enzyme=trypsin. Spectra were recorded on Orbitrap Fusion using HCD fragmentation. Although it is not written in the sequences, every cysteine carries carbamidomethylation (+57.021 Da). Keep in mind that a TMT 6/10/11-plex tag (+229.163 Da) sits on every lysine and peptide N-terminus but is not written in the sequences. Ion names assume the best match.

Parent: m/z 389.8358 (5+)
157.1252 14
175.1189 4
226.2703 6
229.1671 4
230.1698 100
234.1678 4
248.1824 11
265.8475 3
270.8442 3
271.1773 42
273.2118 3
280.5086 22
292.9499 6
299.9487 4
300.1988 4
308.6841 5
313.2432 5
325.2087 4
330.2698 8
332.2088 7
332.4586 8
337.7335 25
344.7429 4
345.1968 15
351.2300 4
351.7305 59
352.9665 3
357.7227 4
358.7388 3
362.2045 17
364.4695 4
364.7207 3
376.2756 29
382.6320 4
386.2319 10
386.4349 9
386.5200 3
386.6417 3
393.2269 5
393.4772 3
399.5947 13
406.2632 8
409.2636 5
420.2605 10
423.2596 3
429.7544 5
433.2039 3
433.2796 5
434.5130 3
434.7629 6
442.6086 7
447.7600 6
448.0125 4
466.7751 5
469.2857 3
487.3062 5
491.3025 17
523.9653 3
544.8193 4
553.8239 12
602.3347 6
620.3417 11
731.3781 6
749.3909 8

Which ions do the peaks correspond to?
y1 (376.2756), y2 (491.3025), y3 (620.3417), y4 (749.3909), y5(2+) (553.8239), b1 (345.1968), b2(2+) (351.7305), b3(2+) (420.2605), b3(3+) (280.5086), b4(3+) (399.5947), b5(3+) (442.6086), b7(3+) (523.9653), y3-H2O (602.3347), y4-H2O (731.3781), y5-H2O(2+) (544.8193), precursor-H2O(5+) (386.2319), precursor-NH3(5+) (386.4349), tag ion (230.1698)

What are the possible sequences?
DKHKEEDK
Confidence: 99%

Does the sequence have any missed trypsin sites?
The enzyme failed to cut after K2 and K4, giving a count of 2.

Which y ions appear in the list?
y1, y2, y3, y4 and y5.

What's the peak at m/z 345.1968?
m/z 345.1968 = b1; the first residue (D), charge 1+.

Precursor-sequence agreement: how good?
A theoretical m/z of 389.8363 puts the error at -1.3 ppm.